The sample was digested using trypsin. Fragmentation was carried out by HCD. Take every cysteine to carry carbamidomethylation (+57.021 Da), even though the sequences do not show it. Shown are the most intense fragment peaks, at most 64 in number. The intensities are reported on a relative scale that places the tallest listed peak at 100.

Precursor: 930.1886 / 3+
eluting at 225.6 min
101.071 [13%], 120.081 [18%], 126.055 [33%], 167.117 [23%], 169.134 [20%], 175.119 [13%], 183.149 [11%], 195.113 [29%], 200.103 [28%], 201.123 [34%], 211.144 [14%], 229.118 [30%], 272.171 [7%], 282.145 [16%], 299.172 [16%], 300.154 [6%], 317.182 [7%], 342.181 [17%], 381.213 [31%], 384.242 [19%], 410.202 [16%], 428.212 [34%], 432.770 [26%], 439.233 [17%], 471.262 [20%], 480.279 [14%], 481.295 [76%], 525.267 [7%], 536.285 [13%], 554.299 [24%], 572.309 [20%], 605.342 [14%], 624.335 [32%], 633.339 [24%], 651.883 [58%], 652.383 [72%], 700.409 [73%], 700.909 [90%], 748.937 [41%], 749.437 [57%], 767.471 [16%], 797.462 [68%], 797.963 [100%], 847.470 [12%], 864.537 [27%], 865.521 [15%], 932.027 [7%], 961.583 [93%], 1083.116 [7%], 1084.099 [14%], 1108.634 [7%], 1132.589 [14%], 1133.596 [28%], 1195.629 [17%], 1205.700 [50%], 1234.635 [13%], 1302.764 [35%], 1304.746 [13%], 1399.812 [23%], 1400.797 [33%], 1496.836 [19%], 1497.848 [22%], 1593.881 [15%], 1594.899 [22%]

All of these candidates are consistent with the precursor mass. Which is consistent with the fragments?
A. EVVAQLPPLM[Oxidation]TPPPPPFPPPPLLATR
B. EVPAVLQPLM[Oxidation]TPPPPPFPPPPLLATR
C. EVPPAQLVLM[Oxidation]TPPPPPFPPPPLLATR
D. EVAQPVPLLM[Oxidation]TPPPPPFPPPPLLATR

Choice D, EVAQPVPLLM[Oxidation]TPPPPPFPPPPLLATR. Matched b and y ions: 18 for A, 18 for B, 19 for C and 21 for D.

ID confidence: high
Peaks accounted for:
  175.119 y1
  767.471 y7
  384.242 y7²⁺
  864.537 y8
  432.770 y8²⁺
  961.583 y9
  481.295 y9²⁺
  1205.700 y11
  1302.764 y12
  651.883 y12²⁺
  1399.812 y13
  700.409 y13²⁺
  748.937 y14²⁺
  797.462 y15²⁺
  1083.116 y20²⁺
  229.118 b2
  300.154 b3
  428.212 b4
  525.267 b5
  624.335 b6
  1195.629 b11
  282.145 b3-H2O
  410.202 b4-H2O
  201.123 a2
  167.117 int(PP-CO)
  183.149 int(PL-CO)
  195.113 int(PP)
  200.103 int(AQ)
  211.144 int(PL)
  299.172 int(VAQ)
  342.181 int(PPF)
  439.233 int(PPPF)
  471.262 int(PLLM[Oxidation])
  536.285 int(PPPPF)
  572.309 int(PLLM[Oxidation]T)
  633.339 int(PPPPPF)
  101.071 immonium Q
  120.081 immonium F
  652.383 y12²⁺+i
  700.909 y13²⁺+i
  749.437 y14²⁺+i
  797.963 y15²⁺+i